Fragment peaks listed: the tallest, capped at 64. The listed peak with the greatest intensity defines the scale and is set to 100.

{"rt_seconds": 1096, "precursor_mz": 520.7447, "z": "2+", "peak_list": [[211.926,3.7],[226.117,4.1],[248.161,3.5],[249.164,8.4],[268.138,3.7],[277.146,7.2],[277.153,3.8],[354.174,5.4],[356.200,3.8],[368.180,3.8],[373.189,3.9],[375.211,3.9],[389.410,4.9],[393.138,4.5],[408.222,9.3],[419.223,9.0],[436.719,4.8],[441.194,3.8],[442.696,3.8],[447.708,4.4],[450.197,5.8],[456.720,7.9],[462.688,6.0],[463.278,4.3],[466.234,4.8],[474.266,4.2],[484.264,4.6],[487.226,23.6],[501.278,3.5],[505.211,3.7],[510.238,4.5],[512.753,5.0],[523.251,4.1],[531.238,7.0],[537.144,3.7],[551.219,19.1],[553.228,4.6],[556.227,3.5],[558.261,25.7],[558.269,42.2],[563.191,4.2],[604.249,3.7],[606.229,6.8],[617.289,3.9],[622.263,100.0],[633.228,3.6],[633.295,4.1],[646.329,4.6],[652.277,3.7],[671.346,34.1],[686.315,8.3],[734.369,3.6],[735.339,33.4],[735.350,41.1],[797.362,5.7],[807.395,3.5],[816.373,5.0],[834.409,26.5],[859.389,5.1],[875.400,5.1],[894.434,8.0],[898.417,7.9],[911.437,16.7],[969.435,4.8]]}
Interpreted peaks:
- y4, 551.219
- y5, 622.263
- y6, 735.350
- y6^2, 368.180
- y7, 898.417
- y8, 969.435
- b4, 419.223
- y4-CH4SO, 487.226
- y5-CH4SO, 558.261
- y5-H2O, 604.249
- y6-CH4SO, 671.346
- y7-CH4SO, 834.409
- y7-NH3^2, 441.194
Interpretation: AAYLANM(+15.99)DR
Est. probability: 0.99
PTMs: oxidation on M7; Calculated mass: 1039.4757 Da; Matched intensity: 48%; Cleavages seen: 5 of 8; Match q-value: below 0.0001; From protein: Phosphogluconate dehydratase (edd, A0A0H3CB86); Residues: 23-31; Order not shown by the fragments: N6-R9

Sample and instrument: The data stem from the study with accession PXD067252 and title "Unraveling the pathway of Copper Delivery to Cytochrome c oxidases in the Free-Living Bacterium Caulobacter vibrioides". Organism of origin: Caulobacter vibrioides NA1000. Conditions of this sample: strain: NA1000; material: whole cells. Digestion protease: trypsin. Acquired on timsTOF Pro.